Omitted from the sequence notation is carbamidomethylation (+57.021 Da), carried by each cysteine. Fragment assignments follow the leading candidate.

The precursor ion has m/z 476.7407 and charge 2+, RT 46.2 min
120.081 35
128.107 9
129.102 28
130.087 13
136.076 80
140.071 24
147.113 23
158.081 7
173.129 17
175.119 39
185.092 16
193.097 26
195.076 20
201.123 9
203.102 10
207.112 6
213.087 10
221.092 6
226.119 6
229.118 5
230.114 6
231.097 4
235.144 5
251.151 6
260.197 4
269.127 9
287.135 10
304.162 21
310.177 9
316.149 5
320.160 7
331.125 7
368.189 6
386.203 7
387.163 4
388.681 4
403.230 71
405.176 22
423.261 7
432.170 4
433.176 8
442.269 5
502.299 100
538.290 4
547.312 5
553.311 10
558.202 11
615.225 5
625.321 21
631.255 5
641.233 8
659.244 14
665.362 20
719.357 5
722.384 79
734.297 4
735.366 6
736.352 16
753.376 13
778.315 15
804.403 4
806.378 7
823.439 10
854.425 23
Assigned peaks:
136.076  imm. Y
175.119  y(1)
193.097  int GY-28
201.123  int VE-28
203.102  a(2)
213.087  b(2)-18
221.092  int GY
229.118  int VE
231.097  b(2)
287.135  y(2)-17
304.162  y(2)
320.160  int GYV
386.203  y(3)-17
403.230  y(3)
433.176  b(4)-18
502.299  y(4)
665.362  y(5)
722.384  y(6)
823.439  y(7)
Top candidate: ETGYVVER
ID confidence: 99%
Mods: none
Chemical formula: C41H65N11O15
Error: +0.7 ppm
Backbone bonds with an ion: 7 of 7
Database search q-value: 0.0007
From protein: Bcl-2-associated transcription factor 1 (BCLAF1, Q9NYF8)
Protein positions: 463-470
Organism: Homo sapiens
Stretches of unproven order: none

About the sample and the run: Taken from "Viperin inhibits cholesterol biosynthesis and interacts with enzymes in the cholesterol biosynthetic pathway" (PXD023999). The biological source of the sample is Homo sapiens. Conditions of this sample: strain: HEK293T; material: cells; genotype: 3x-FLAG-viperin overexpression; treatment: anti-FLAG pull-down; extract: anti-FLAG immunoprecipitation. Digestion enzyme: trypsin. The peptide ions were fragmented by HCD; the mass spectrometer was Orbitrap Fusion.